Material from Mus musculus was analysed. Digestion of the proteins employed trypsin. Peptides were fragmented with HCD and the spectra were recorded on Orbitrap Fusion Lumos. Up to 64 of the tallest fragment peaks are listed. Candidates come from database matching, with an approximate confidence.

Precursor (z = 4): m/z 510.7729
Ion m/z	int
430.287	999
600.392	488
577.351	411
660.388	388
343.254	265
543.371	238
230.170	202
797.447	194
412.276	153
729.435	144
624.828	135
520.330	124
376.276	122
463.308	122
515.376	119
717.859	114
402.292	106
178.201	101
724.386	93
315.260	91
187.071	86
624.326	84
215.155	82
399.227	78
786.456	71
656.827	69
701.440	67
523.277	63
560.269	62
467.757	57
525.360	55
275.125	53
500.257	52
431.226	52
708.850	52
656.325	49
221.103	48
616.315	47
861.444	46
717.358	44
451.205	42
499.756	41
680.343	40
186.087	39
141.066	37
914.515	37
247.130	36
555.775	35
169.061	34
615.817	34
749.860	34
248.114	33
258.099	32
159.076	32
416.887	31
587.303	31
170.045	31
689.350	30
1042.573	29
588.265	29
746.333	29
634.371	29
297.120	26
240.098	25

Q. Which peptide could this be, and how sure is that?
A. (tmt)-LSIGEGQQHHM(ox)GGSK(tmt), probability 99%

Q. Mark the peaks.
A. 376.276 -> y1, 463.308 -> y2, 520.330 -> y3, 577.351 -> y4, 724.386 -> y5, 861.444 -> y6, 431.226 -> y6 2+, 499.756 -> y7 2+, 656.325 -> y10 2+, 343.254 -> b1, 430.287 -> b2, 543.371 -> b3, 600.392 -> b4, 729.435 -> b5, 786.456 -> b6, 914.515 -> b7, 1042.573 -> b8, 660.388 -> y5-CH4SO, 797.447 -> y6-CH4SO, 399.227 -> y6-CH4SO 2+, 467.757 -> y7-CH4SO 2+, 624.326 -> y10-CH4SO 2+, 412.276 -> b2-H2O, 525.360 -> b3-H2O, 315.260 -> a1, 402.292 -> a2, 515.376 -> a3, 701.440 -> a5, 159.076 -> internal-GE-CO, 169.061 -> internal-GE-H2O, 186.087 -> internal-GQ, 187.071 -> internal-GE, 247.130 -> internal-HH-CO, 275.125 -> internal-HH, 451.205 -> internal-GQQH, 230.170 -> intact tag, 500.257 -> y7 2+ isotope, 656.827 -> y10 2+ isotope

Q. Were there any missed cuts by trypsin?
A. No missed cleavages.

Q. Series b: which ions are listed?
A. b1, b2, b3, b4, b5, b6, b7 and b8.